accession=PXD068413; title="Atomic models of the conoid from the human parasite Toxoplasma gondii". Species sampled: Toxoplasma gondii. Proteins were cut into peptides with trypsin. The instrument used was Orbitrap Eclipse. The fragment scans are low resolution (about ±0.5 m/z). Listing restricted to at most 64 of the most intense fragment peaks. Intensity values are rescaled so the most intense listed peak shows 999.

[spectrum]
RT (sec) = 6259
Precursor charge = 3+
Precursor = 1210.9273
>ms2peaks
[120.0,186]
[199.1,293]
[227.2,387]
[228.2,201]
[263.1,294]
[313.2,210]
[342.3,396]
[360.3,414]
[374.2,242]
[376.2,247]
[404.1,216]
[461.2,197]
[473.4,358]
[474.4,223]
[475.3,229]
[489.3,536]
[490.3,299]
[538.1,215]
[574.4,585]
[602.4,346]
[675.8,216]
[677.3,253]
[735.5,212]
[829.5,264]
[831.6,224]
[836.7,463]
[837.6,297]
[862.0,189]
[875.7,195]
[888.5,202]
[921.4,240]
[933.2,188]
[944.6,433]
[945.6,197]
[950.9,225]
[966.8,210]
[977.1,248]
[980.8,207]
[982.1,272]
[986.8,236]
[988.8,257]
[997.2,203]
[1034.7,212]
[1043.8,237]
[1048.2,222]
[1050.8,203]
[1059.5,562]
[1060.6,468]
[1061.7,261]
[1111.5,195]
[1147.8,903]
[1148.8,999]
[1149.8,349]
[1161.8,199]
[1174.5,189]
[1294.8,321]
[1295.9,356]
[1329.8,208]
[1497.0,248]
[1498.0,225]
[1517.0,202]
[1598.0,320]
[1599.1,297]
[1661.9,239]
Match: LLDM(+15.99)IPSKEC(+57.02)NLDDPEFTSDFPTITYVIGGVK (very strong)
Modifications: oxidation on M4 and carbamidomethylation on C10
Calculated mass: 3629.7521 Da
Share of listed intensity explained: 47%
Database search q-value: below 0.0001
Species: Toxoplasma gondii
Marked peaks: imm F 120.0 | b2 227.2 | b3 342.3 | y4 360.3 | y5 473.4 | y9^2 475.3 | b4 489.3 | y11^2 or a5 574.4 | b5 602.4 | y7 735.5 | y8 836.7 | y8 13C 837.6 | y18-H2O^2 977.1 | y19-H2O^2 1034.7 | y19^2 1043.8 | y10 1050.8 | b19^2 1111.5 | y11 1147.8 | y21-H2O^2 1148.8 | y12 1294.8 | y14 1497.0 | y14 13C 1498.0 | y15 1598.0 | y15 13C 1599.1